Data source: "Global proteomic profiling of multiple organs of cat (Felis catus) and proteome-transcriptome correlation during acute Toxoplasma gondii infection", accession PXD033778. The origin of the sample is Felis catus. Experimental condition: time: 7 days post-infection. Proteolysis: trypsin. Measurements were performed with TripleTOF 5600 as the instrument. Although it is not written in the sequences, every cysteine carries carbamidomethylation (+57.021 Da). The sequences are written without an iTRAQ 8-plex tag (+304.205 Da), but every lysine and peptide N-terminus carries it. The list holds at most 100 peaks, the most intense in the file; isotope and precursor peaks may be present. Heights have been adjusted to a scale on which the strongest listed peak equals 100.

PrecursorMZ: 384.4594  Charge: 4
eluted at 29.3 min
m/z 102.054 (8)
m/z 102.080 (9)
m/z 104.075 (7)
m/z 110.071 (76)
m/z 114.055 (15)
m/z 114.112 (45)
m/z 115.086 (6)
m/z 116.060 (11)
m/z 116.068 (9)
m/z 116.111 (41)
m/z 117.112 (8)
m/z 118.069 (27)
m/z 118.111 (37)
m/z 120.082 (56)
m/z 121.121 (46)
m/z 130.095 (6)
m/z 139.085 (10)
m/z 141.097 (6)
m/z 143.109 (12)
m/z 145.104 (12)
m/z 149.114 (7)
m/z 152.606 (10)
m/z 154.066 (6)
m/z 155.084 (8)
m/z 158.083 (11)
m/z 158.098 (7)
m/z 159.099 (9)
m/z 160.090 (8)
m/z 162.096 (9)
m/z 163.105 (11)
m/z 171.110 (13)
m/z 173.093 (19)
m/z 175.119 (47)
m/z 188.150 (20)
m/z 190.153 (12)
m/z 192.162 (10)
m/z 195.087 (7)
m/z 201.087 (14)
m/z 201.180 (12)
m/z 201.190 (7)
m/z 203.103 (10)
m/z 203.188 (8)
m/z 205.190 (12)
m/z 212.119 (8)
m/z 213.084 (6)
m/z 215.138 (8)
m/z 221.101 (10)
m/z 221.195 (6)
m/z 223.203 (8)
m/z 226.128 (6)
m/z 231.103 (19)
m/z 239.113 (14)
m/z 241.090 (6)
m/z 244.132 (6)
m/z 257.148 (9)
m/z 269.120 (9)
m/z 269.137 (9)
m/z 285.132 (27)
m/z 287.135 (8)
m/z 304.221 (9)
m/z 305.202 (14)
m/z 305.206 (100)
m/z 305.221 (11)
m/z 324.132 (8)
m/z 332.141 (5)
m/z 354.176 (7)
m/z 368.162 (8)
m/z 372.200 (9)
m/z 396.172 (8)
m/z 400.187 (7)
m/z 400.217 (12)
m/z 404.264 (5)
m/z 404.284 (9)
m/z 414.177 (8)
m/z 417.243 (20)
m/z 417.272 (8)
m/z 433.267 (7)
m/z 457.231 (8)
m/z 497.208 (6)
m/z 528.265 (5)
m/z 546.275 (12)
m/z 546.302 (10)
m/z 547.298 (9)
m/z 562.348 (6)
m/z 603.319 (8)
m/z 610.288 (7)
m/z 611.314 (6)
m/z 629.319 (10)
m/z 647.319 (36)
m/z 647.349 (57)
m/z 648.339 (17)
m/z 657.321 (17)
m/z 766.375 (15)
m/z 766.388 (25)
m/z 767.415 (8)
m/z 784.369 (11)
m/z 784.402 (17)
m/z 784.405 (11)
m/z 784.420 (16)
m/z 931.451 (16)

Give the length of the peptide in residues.
Length: 10 residues.

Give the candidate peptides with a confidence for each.
VAEFHTELER
Probability correct: 99%

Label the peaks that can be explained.
102.054	imm. E
110.071	imm. H
114.112	reporter
116.111	reporter
117.112	reporter
118.111	reporter
121.121	reporter
175.119	y1
287.135	y2-NH3
354.176	y8+++
400.217	y3-NH3
404.284	b1
414.177	int(EFH)
417.243	y3
457.231	y7-H2O++
629.319	y5-H2O
766.388	y6-H2O
784.402	y6
931.451	y7

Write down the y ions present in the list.
y1, y3, y6, y7 and y8.

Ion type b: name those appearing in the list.
b1.